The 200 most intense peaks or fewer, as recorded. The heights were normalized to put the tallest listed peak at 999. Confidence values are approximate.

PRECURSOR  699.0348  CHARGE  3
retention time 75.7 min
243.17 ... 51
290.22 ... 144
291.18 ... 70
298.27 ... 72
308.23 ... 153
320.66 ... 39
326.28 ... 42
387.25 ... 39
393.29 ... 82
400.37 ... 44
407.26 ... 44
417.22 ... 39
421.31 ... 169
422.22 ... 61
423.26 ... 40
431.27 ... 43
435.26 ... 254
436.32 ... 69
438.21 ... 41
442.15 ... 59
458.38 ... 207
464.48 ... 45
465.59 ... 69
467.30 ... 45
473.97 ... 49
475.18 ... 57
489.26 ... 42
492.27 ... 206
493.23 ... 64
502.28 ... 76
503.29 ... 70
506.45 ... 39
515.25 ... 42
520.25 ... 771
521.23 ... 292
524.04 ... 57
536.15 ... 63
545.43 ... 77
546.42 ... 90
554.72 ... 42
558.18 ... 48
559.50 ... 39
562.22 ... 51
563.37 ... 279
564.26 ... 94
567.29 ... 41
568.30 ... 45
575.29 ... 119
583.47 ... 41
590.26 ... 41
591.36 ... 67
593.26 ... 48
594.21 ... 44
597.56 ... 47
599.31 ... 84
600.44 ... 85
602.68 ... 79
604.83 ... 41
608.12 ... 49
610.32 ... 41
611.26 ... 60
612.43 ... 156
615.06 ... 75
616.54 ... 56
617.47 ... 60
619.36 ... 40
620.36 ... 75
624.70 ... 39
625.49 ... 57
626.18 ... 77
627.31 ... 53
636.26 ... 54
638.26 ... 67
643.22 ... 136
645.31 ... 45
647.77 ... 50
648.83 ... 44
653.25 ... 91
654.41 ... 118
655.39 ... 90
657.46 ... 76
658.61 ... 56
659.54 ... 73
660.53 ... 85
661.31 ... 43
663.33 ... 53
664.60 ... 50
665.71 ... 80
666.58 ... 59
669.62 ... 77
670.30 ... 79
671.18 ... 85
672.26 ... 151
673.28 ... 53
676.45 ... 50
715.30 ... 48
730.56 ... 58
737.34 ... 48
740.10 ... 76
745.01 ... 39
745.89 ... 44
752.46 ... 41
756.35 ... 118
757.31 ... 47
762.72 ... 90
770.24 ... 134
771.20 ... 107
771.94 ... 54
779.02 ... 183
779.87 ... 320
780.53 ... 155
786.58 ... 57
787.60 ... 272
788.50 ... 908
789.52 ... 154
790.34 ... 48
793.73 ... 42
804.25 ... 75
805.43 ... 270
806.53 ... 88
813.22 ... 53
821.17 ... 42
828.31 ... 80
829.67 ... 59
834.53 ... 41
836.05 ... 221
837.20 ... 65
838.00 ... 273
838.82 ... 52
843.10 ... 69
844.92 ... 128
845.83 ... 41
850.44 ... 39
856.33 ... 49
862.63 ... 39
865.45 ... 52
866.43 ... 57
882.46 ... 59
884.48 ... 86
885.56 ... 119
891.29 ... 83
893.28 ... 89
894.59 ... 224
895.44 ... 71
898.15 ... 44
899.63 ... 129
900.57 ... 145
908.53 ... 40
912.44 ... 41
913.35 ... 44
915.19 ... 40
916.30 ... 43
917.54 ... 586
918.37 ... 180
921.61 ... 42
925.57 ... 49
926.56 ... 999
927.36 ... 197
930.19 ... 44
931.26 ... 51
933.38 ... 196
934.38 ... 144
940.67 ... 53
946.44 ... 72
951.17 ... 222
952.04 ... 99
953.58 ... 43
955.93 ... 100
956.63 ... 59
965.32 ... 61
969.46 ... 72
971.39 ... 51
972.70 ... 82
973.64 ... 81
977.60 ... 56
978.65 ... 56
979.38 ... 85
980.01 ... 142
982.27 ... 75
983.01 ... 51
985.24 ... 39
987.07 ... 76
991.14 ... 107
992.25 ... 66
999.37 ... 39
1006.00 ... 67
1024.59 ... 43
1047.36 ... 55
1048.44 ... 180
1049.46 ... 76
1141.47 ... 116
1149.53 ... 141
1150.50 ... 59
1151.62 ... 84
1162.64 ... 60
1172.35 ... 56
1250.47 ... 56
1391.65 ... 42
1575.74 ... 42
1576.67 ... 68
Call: HGLLVPNNTTDQELQHIR(+10)
Match confidence: 99%
Chemical formula: C83[13C]6H145N25[15N]4O29
Theoretical neutral mass: 2094.0846 Da
Matched intensity: 33%
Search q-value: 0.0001
Observed mass: 2094.083 Da
Stretches of unproven order: P6-T9
Explained peaks: 290.22 b3-H2O+; 298.27 y2+; 308.23 b3+; 421.31 b4+; 422.22 b4+ isotope; 435.26 y3+; 436.32 y3+ isotope; 492.27 a5+; 520.25 b5+; 521.23 b5+ isotope; 563.37 y4+; 564.26 y4+ isotope; 575.29 y9++; 599.31 b6-H2O+; 676.45 y5+; 779.87 y13-NH3++ or y13-H2O++; 788.50 y13++; 805.43 y6+; 806.53 y6+ isotope; 838.00 y14++; 894.59 y15++; 899.63 b16++; 933.38 y7+; 934.38 y7+ isotope; 946.44 b9+; 951.17 y16++; 955.93 b17++; 980.01 y17++; 1048.44 y8+; 1049.46 y8+ isotope; 1149.53 y9+; 1150.50 y9+ isotope; 1162.64 b11+; 1575.74 y13+

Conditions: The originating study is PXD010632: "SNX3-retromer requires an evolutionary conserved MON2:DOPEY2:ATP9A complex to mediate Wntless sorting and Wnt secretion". The sample was taken from Homo sapiens. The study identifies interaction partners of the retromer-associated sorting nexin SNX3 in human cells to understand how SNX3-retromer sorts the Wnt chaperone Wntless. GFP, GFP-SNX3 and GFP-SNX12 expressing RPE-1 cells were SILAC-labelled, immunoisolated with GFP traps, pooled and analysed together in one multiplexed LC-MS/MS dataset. Conditions of this sample: strain: RPE-1; material: cell lysate; extract: GFP nanotrap immunoprecipitation; silac channels: GFP (light), GFP-SNX3 (medium), GFP-SNX12 (heavy). Digestion was done with trypsin. Acquisition: CID on LTQ Orbitrap Velos. Fragment masses are of low resolution, good to about 0.5 m/z.